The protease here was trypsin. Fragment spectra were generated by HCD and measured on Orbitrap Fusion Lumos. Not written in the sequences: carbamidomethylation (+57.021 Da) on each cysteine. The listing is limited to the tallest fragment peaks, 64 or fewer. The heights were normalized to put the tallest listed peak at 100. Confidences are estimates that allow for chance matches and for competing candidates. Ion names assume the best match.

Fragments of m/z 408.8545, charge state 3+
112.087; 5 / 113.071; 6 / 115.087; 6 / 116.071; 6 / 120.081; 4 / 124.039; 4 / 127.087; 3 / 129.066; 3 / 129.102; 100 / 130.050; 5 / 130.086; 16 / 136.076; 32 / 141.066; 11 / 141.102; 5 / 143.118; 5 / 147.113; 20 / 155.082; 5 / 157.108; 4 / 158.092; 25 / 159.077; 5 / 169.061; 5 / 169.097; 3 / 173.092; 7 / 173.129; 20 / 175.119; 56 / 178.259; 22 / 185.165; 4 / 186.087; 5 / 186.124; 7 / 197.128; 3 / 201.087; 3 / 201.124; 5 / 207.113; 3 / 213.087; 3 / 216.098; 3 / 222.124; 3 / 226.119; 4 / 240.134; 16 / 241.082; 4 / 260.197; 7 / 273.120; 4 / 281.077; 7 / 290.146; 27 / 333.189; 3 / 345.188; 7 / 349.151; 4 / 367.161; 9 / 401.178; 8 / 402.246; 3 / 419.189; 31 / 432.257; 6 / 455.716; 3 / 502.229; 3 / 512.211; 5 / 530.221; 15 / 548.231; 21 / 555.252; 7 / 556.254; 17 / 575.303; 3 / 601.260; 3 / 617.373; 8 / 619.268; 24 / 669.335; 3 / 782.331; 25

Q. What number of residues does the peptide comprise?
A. Its length is 10 residues.

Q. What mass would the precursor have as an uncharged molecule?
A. It comes to 1223.542 Da, via (m/z − 1.00728) × 3.

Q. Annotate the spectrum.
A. [(175.119, "y1 +R"), (290.146, "y2 +D"), (419.189, "y3 +E"), (548.231, "y4 +E"), (619.268, "y5 +A"), (782.331, "y6 +Y"), (455.716, "y7(2+) +K"), (186.087, "b2 +NA"), (157.108, "y1-H2O"), (273.120, "y2-NH3"), (401.178, "y3-H2O"), (530.221, "y4-H2O"), (601.260, "y5-H2O"), (169.061, "b2-NH3"), (158.092, "a2"), (173.092, "AE-CO internal"), (201.087, "AE internal"), (112.087, "imm(R-NH3)"), (136.076, "imm(Y)")]

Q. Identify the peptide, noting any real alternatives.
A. NAEKYAEEDR
Match confidence: high, 99%

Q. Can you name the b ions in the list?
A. b2.

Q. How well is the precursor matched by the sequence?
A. Theoretical m/z = 408.8546, thus error = -0.1 ppm.